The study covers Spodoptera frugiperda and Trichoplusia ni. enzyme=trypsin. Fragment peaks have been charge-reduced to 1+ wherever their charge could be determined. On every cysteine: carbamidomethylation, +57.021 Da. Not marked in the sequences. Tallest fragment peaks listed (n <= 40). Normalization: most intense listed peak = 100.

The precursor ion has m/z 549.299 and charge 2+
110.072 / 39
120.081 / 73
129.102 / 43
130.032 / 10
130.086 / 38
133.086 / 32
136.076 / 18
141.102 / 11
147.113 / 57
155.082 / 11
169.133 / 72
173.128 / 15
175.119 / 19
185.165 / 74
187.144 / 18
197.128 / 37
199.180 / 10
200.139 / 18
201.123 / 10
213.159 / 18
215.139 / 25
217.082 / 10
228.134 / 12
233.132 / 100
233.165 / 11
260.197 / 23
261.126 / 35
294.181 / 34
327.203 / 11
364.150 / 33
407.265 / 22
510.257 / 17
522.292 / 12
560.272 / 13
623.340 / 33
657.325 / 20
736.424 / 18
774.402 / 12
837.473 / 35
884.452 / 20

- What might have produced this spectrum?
  M(+15.99)LTITDFIK (confidence 0.99)

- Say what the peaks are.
  120.08  imm F
129.10  y(1)-H2O+
130.09  y(1)-NH3+
147.11  y(1)+
197.13  b(2)-CH4SO+
233.13  a(2)+
260.20  y(2)+
261.13  b(2)+
364.15  internal TDF
407.27  y(3)+
522.29  y(4)+
623.34  y(5)+
736.42  y(6)+
774.40  b(7)-CH4SO+
837.47  y(7)+

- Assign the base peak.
  m/z 233.132 = a(2)+; the first 2 residues (ML), charge 1+, minus CO.

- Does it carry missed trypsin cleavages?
  There are none.

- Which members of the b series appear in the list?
  b2.

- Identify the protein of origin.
  Uncharacterized protein LOC118263163 isoform X1 (LOC118263163, A0A9R0CVS5, Spodoptera frugiperda), residues 677 to 685 (other genes whose proteins hold it: 2).